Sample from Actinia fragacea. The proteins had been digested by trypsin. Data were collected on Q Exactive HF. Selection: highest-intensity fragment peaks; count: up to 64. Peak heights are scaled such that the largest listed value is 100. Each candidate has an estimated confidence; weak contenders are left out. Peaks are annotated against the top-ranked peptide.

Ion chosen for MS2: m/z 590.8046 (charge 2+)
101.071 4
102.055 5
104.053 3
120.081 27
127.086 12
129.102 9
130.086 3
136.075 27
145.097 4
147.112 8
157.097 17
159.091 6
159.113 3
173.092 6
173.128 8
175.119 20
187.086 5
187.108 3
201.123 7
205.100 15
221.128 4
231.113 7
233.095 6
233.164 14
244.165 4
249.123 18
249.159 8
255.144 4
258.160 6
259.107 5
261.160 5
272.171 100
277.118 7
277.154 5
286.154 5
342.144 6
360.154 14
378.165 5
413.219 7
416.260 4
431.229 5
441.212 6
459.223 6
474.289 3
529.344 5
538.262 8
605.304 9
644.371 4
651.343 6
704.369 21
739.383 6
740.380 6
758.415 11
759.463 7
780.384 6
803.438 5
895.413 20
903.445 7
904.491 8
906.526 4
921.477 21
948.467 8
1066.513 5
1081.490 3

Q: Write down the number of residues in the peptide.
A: 10 residues in total.

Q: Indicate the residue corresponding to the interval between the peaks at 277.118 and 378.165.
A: The interval measures 101.047 and matches threonine (T), residue mass 101.048.

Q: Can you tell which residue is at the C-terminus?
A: The residue is arginine (R).

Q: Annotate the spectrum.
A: 272.171 y2; 120.081 Imm-F; 704.369 y6; 175.119 y1; 249.123 a2; 360.154 b3-H2O; 605.304 y5; 904.491 y8; 173.128 int. TV-CO; 201.123 int. TV; 277.118 b2; 459.223 b4-H2O; 259.107 b2-H2O; 803.438 y7; 378.165 b3; 102.055 a1; 255.144 y2-NH3

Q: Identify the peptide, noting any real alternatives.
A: EFTVVAFDPR
Assignment confidence: near certain, 99%

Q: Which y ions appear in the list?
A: y1, y2, y5, y6, y7 and y8.

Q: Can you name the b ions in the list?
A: b2 and b3.

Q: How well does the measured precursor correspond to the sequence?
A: The m/z calculates to 590.8035, so the error is +1.9 ppm.